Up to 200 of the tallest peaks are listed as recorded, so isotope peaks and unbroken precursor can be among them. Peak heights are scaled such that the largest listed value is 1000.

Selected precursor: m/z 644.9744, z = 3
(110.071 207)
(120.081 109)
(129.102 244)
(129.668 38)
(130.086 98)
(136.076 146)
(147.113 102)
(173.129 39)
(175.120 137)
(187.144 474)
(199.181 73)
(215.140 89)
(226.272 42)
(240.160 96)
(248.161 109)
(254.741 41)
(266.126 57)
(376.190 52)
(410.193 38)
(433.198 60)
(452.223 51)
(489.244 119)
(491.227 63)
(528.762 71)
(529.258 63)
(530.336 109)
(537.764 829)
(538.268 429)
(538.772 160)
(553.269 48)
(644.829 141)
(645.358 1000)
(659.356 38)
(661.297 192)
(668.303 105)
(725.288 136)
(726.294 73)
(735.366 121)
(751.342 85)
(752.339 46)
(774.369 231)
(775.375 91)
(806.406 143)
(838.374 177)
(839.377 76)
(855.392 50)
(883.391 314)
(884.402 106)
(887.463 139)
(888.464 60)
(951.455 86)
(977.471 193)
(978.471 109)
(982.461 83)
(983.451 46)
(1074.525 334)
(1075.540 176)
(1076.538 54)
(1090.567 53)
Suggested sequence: HQSVTDTNVILSM[Oxidation]DNSR (99%)
Calculated mass: 1931.9007 Da
Error: +0.3 ppm
Share of listed intensity explained: 26%
Organism: Homo sapiens
Peptide ends: one end was not made by the enzyme
Fragment matches:
b8 883.391
immonium H 110.071
y7 838.374
y8-CH4SO 887.463
y1 175.120
y6 725.288
b8 13C 884.402
b6 668.303
y8 951.455
b7-H2O 751.342
b9 982.461
y7 13C 839.377
y6 13C 726.294
y4 491.227
b8-H2O++ 433.198
y8-CH4SO 13C 888.464
b2 266.126
y3 376.190
b4 452.223
a8 855.392
b5 553.269
b7-H2O 13C 752.339

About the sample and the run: Origin (species): Homo sapiens. Recorded for this sample: material: urine; method: Orbitrap Exploris 480, FAIMS 3 compensation voltages, 180 min gradient. Digestion enzyme: trypsin. The spectra were recorded with HCD fragmentation.